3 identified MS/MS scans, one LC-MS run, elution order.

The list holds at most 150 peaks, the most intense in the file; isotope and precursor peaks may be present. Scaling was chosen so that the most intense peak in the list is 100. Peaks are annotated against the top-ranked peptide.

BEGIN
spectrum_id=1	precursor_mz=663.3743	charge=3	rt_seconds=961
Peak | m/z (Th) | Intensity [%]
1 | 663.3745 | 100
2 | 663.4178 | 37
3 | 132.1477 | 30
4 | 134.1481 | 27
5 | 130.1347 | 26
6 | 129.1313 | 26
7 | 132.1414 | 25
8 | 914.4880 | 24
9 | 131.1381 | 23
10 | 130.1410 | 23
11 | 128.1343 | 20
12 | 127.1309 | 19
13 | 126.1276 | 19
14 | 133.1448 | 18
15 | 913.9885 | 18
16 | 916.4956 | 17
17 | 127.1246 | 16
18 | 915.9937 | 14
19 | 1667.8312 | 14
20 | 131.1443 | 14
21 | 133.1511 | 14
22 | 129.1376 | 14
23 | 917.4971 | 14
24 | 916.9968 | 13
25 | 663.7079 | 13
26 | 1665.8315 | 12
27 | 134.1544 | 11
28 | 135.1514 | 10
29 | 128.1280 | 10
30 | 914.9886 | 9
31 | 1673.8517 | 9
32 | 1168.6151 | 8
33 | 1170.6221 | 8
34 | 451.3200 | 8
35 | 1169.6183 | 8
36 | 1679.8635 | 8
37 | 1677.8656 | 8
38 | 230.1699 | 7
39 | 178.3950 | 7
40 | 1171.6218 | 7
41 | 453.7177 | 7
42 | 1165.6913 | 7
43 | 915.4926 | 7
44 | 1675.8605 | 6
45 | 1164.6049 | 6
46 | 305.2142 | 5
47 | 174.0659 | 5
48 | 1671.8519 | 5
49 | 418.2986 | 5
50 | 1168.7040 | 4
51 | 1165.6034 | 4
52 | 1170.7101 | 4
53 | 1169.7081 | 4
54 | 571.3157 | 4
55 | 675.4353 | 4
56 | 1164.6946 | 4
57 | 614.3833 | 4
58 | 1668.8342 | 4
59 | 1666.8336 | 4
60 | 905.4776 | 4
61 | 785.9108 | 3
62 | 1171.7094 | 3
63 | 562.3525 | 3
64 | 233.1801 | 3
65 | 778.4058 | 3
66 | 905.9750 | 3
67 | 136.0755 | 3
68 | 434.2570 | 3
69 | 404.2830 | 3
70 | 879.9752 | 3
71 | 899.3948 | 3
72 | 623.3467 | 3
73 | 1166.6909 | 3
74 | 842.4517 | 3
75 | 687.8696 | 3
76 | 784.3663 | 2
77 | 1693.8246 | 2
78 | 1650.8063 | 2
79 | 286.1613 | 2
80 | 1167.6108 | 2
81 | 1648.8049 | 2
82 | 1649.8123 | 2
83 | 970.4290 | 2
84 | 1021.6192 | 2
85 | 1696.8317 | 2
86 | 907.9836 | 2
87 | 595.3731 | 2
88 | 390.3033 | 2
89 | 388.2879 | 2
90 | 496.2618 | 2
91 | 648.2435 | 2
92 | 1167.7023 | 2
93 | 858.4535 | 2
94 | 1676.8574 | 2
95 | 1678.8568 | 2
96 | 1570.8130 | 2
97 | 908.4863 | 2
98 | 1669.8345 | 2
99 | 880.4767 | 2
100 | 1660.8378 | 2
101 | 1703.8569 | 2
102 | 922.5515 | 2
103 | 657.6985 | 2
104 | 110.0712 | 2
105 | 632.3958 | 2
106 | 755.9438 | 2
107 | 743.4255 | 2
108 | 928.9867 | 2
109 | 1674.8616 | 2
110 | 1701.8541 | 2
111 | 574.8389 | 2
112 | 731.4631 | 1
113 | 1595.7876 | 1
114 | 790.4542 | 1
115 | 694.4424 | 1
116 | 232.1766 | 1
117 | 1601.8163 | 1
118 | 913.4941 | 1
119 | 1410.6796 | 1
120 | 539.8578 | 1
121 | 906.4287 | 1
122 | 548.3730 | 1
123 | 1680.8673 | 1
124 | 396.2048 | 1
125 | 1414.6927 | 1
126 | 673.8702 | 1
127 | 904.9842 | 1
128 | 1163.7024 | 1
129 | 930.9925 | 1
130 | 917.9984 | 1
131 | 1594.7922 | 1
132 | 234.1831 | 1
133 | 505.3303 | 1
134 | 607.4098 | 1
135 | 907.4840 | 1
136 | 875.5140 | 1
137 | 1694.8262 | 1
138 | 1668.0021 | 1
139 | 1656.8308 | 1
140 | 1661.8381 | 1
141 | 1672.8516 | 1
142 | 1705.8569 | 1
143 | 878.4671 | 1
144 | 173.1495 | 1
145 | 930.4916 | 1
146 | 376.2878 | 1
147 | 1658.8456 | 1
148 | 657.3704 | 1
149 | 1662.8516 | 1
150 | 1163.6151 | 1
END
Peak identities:
ion	m/z
y1 +K[TMTpro]	451.3200
y2 +Y	614.3833
y3 +E	743.4255
y4 +D	858.4535
y11	1570.8130
y11^2+	785.9108
b1 +[TMTpro]-L	418.2986
b2 +S	505.3303
b3 +G	562.3525
b4 +I	675.4353
b9^2+	623.3467
b10^2+ +E	687.8696
a1	390.3033
precursor-H2O^3+	657.3704
precursor-NH3^3+	657.6985
precursor^3+	663.3745
immonium Y	136.0755
whole tag	305.2142
reporter ion	126.1276
reporter ion	127.1246
reporter ion	127.1309
reporter ion	128.1280
reporter ion	128.1343
reporter ion	129.1313
reporter ion	129.1376
reporter ion	130.1347
reporter ion	130.1410
reporter ion	131.1381
reporter ion	131.1443
reporter ion	132.1414
reporter ion	132.1477
reporter ion	133.1448
reporter ion	133.1511
reporter ion	134.1481
reporter ion	134.1544
reporter ion	135.1514
precursor^3+ M+1	663.7079
Leading candidate: [TMTpro]-LSGIANNRDEYK[TMTpro]
Match confidence: fairly high, 90%
Mods: a TMTpro tag on the N-terminus and a TMTpro tag on K12 | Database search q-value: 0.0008 | Order not fixed by the main ion series: A5-R8

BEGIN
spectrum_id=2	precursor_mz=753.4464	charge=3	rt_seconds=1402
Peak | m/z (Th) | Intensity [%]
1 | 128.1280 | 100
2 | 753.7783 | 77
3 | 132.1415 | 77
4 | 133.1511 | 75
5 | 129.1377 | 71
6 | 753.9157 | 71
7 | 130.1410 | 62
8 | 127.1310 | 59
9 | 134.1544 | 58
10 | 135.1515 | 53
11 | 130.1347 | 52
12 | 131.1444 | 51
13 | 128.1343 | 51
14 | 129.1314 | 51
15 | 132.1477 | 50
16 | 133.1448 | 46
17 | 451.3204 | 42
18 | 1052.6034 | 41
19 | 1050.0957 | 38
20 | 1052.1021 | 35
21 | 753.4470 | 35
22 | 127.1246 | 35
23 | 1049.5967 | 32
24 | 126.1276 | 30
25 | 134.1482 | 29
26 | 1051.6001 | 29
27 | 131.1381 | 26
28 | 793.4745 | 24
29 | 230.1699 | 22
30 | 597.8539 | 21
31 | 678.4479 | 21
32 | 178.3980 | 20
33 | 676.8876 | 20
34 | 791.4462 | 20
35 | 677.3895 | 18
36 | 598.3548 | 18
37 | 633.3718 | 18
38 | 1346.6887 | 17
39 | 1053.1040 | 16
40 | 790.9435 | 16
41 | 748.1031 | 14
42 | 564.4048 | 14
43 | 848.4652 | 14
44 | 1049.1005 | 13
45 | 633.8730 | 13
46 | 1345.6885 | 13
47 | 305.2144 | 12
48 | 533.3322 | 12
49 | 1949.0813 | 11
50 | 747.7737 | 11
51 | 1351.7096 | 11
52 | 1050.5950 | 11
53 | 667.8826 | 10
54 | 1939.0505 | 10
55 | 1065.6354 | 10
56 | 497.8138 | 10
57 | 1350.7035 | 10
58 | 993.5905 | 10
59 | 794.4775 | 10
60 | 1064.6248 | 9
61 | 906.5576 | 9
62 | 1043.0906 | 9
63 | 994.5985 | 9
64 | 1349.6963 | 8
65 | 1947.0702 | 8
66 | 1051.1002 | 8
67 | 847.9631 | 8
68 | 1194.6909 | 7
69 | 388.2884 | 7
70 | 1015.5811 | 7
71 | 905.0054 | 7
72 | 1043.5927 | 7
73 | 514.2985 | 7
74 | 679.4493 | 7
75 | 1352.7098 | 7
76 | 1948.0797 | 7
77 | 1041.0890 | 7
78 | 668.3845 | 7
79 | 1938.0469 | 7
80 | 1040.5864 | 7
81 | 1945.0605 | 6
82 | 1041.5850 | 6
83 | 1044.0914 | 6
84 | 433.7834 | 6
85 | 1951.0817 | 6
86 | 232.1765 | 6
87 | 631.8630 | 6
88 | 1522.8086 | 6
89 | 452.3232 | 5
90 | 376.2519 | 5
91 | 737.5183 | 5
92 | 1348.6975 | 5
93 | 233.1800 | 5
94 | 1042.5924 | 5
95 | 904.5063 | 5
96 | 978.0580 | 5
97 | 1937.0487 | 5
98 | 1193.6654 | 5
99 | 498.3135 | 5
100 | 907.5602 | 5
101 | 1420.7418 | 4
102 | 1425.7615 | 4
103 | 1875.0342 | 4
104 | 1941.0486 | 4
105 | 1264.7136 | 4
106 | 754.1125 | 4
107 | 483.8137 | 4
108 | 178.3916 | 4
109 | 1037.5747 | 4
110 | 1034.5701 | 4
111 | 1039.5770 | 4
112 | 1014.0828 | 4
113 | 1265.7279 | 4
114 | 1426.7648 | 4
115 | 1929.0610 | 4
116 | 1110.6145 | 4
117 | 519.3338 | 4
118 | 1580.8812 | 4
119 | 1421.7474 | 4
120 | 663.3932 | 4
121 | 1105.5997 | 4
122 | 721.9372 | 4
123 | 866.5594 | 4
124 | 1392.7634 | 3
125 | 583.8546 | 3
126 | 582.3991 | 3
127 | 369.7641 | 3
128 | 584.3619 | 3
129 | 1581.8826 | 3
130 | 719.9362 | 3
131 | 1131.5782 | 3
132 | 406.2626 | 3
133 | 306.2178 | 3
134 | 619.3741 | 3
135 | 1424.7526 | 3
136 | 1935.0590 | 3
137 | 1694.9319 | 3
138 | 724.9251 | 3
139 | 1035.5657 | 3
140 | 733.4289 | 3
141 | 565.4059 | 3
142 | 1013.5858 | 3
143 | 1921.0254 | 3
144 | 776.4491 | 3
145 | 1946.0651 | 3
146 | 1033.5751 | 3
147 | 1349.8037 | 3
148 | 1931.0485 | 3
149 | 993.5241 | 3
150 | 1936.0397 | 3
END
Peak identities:
ion	m/z
y1 +K[TMTpro]	451.3204
y2 +L	564.4048
y3 +N	678.4479
y4 +D	793.4745
y5 +I	906.5576
y6 +S	993.5905
y7 +A	1064.6248
y8 +E	1193.6654
y9 +A	1264.7136
y10 +Q	1392.7634
b1 +[TMTpro]-K[TMTpro]	737.5183
b2 +E	866.5594
b2^2+	433.7834
b3^2+ +Q	497.8138
b4^2+ +A	533.3322
b5 +E	1194.6909
b5^2+	597.8539
b6^2+ +A	633.3718
b7^2+ +S	676.8876
b8^2+ +I	733.4289
b9 +D	1580.8812
b9^2+	790.9435
b10 +N	1694.9319
b10^2+	847.9631
b11^2+ +L	904.5063
y4-NH3	776.4491
b7-H2O^2+	667.8826
precursor-NH3^3+	747.7737
precursor^3+	753.4470
whole tag	305.2144
reporter ion	126.1276
reporter ion	127.1246
reporter ion	127.1310
reporter ion	128.1280
reporter ion	128.1343
reporter ion	129.1314
reporter ion	129.1377
reporter ion	130.1347
reporter ion	130.1410
reporter ion	131.1381
reporter ion	131.1444
reporter ion	132.1415
reporter ion	132.1477
reporter ion	133.1448
reporter ion	133.1511
reporter ion	134.1482
reporter ion	134.1544
reporter ion	135.1515
whole tag M+1	306.2178
y1 M+1	452.3232
b3^2+ M+1	498.3135
y2 M+1	565.4059
b5^2+ M+1	598.3548
b6^2+ M+1	633.8730
b7-H2O^2+ M+1	668.3845
b7^2+ M+1	677.3895
y3 M+1	679.4493
precursor-NH3^3+ M+1	748.1031
precursor^3+ M+1	753.7783
precursor^3+ M+2	754.1125
b9^2+ M+1	791.4462
y4 M+1	794.4775
b10^2+ M+1	848.4652
b11^2+ M+1	905.0054
y5 M+1	907.5602
y6 M+1	994.5985
y7 M+1	1065.6354
y9 M+1	1265.7279
b9 M+1	1581.8826
Leading candidate: [TMTpro]-K[TMTpro]EQAEASIDNLK[TMTpro]
Match confidence: high, 99%
Mods: a TMTpro tag on the N-terminus, a TMTpro tag on K1 and a TMTpro tag on K12 | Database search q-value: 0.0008 | Order not fixed by the main ion series: none

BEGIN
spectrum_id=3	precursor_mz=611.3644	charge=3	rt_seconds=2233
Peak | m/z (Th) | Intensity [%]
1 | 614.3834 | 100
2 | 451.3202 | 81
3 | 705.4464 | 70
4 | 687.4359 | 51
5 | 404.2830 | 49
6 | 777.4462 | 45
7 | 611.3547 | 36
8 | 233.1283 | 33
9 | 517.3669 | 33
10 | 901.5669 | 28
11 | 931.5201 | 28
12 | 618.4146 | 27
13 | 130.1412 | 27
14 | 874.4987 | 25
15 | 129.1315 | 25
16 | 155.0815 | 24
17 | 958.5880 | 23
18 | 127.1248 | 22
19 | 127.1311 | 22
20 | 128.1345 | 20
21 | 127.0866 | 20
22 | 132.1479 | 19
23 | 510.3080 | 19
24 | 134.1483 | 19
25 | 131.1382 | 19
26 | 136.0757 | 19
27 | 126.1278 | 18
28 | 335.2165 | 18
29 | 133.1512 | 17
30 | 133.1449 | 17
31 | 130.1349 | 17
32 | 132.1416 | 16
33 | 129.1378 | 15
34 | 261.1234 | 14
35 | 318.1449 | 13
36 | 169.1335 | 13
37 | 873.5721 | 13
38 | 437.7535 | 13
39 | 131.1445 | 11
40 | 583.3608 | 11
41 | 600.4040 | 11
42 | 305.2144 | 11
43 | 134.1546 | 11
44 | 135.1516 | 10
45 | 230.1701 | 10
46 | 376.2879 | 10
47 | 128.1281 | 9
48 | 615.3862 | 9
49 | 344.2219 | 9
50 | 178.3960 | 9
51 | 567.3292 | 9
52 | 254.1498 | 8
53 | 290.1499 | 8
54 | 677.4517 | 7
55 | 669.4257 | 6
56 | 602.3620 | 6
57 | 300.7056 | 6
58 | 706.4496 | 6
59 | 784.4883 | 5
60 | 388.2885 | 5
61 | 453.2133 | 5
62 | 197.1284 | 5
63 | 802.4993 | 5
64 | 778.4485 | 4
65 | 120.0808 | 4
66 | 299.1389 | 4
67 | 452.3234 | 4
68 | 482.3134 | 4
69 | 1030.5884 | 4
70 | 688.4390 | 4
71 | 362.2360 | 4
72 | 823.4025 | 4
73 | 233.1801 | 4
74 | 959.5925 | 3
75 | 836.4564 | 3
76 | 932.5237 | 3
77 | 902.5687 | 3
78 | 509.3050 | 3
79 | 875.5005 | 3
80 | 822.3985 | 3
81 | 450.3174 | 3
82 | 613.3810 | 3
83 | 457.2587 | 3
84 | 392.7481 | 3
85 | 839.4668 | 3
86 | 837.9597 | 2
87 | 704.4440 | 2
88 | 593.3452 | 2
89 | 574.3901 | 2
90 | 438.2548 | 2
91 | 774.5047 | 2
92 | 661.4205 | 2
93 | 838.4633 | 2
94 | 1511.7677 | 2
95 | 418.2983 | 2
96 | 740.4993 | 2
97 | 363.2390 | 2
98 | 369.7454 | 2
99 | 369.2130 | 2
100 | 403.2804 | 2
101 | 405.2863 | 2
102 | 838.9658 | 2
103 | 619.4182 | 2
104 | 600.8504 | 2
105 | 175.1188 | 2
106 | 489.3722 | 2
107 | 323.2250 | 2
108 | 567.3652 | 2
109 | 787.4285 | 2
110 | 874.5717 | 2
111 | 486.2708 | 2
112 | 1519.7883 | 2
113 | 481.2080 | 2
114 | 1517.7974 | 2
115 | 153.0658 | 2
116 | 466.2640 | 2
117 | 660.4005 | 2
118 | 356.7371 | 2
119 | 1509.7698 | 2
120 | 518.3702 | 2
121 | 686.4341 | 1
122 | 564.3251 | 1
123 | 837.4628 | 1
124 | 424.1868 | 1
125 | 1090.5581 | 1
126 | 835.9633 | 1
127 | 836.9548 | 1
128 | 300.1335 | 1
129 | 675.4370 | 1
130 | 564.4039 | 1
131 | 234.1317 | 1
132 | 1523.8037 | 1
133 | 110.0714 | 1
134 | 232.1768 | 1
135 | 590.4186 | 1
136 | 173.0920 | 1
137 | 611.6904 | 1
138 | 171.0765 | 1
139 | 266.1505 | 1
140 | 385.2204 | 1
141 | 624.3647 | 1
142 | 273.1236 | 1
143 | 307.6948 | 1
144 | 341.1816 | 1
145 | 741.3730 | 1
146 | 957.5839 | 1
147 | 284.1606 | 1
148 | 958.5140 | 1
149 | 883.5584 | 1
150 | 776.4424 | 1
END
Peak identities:
ion	m/z
y1 +K[TMTpro]	451.3202
y2 +Y	614.3834
y2^2+	307.6948
y3 +Y	777.4462
y4 +P	874.4987
y4^2+	437.7535
y5 +G	931.5201
y5^2+	466.2640
y6 +V	1030.5884
y7^2+ +P	564.3251
b1 +[TMTpro]-V	404.2830
b2 +I	517.3669
b3 +T	618.4146
b4 +S	705.4464
b5 +P	802.4993
b6 +V	901.5669
b7 +G	958.5880
b3-H2O	600.4040
b4-H2O	687.4359
b5-H2O	784.4883
b6-H2O	883.5584
a1	376.2879
a2	489.3722
a3	590.4186
a4	677.4517
a5	774.5047
a6	873.5721
GP-CO internal	127.0866
GP internal	155.0815
PV-CO internal	169.1335
PV internal	197.1284
PY-CO internal	233.1283
PVG internal	254.1498
PY internal	261.1234
SPV-H2O internal	266.1505
SPV internal	284.1606
GPY internal	318.1449
SPVG internal	341.1816
PYY internal	424.1868
GPYY internal	481.2080
immonium Y	136.0757
whole tag	305.2144
reporter ion	126.1278
reporter ion	127.1248
reporter ion	127.1311
reporter ion	128.1281
reporter ion	128.1345
reporter ion	129.1315
reporter ion	129.1378
reporter ion	130.1349
reporter ion	130.1412
reporter ion	131.1382
reporter ion	131.1445
reporter ion	132.1416
reporter ion	132.1479
reporter ion	133.1449
reporter ion	133.1512
reporter ion	134.1483
reporter ion	134.1546
reporter ion	135.1516
PY-CO internal M+1	234.1317
b1 M+1	405.2863
y4^2+ M+1	438.2548
y1 M+1	452.3234
b2 M+1	518.3702
y2 M+1	615.3862
b3 M+1	619.4182
b4-H2O M+1	688.4390
b4 M+1	706.4496
y3 M+1	778.4485
a6 M+1	874.5717
y4 M+1	875.5005
b6 M+1	902.5687
y5 M+1	932.5237
b7 M+1	959.5925
Leading candidate: [TMTpro]-VITSPVGPYYK[TMTpro]
Match confidence: high, 99%
Mods: a TMTpro tag on the N-terminus and a TMTpro tag on K11 | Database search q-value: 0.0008 | Order not fixed by the main ion series: none

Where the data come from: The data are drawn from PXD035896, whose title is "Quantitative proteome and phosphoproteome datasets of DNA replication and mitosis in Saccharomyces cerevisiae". The specimen is from Saccharomyces cerevisiae. The enzyme used for digestion was trypsin. Fragmentation was carried out by HCD.